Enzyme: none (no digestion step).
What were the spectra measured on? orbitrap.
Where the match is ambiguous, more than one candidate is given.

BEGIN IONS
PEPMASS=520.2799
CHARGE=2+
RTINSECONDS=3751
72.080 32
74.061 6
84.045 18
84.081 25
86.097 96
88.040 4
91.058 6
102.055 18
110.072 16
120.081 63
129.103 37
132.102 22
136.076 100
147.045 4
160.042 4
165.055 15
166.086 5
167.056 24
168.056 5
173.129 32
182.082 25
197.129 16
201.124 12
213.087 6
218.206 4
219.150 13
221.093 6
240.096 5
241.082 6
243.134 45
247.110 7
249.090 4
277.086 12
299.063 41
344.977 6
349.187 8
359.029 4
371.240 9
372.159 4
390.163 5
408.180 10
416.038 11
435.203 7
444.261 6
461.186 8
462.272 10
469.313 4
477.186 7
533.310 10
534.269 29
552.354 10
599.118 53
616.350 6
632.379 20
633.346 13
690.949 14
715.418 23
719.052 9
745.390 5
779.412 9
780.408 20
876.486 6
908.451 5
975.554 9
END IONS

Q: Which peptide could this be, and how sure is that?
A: YGKIAVM[Oxidation]EL
Posterior probability: 0.99
Alternatives: none close

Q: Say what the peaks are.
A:
| m/z | ion |
|---|---|
| 72.080 | imm V |
| 84.045 | imm E-H2O |
| 84.081 | imm K-NH3 |
| 86.097 | imm L/I |
| 102.055 | imm E |
| 132.102 | y1+ |
| 136.076 | imm Y |
| 221.093 | b2+ |
| 243.134 | y2-H2O+ |
| 349.187 | b3+ |
| 408.180 | y3+ |
| 444.261 | b4-H2O+ |
| 462.272 | b4+ |
| 533.310 | b5+ |
| 632.379 | b6+ |
| 715.418 | b7-CH4SO+ |
| 779.412 | b7+ |
| 876.486 | y8+ |
| 908.451 | b8+ |

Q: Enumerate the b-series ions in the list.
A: b2, b3, b4, b5, b6, b7 and b8.